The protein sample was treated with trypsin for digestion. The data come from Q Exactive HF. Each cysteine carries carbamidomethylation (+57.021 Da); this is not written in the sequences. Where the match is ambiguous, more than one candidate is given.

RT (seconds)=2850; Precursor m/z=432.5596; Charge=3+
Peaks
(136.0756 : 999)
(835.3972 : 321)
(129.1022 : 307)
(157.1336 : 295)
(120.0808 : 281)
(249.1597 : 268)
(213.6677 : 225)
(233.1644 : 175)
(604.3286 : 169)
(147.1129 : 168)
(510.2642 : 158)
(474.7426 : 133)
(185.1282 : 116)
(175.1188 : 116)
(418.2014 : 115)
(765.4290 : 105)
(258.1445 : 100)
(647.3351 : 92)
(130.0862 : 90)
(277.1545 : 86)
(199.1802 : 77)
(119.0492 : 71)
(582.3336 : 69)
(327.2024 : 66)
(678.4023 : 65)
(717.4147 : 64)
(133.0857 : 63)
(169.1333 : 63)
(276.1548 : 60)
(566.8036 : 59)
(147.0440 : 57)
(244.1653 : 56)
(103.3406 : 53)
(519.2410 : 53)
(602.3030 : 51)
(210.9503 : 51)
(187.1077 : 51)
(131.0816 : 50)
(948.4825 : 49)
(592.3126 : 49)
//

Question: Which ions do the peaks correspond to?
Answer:
y1 147.1129
y2 276.1548
y4 519.2410
y5 647.3351
y7 835.3972
y7²⁺ 418.2014
y8 948.4825
y8²⁺ 474.7426
y9²⁺ 510.2642
y10²⁺ 566.8036
b2 277.1545
y1-H2O 129.1022
y1-NH3 130.0862
y2-H2O 258.1445
a2 249.1597
int LA-CO 157.1336
int LA 185.1282
immonium Y 136.0756

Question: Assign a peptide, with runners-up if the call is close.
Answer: {"YLALGMKNEEK": 0.99}

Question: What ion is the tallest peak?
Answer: m/z 136.0756 is due to immonium Y, that is, the immonium ion of tyrosine.

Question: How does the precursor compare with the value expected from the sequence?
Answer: Theoretical m/z = 432.5603, thus error = -1.7 ppm.